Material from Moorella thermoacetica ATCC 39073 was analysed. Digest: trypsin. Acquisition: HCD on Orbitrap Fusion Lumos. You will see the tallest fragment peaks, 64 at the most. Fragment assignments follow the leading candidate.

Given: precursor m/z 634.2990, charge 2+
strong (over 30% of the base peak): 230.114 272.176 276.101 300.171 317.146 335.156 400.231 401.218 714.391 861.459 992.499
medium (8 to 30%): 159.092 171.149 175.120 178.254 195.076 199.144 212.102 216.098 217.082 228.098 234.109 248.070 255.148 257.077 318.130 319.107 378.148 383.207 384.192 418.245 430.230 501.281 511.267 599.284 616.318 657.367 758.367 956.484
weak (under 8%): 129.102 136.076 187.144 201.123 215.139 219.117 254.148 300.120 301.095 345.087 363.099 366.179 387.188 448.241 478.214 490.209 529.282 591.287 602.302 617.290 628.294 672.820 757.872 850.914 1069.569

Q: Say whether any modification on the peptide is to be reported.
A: Yes, it carries oxidation on M3.

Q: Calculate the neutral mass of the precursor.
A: With 1.00728 as the proton mass, (m/z − 1.00728) × 2 = 1266.583 Da.

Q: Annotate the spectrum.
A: y1+ (175.120); b3-CH4SO+ (212.102); b3+ (276.101); y4-NH3+ (383.207); y4+ (400.231); y5+ (501.281); p-CH4SO++ (602.302); y7+ (657.367); y8+ (714.391); y9+ (861.459); y10+ (992.499)

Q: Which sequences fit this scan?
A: AGM[Oxidation]MFGGVTPGAR [confident, 99%]

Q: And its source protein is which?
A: Carbon monoxide dehydrogenase/acetyl-CoA synthase subunit alpha (P27988), residues 225 to 237 (other genes whose proteins hold it: 1).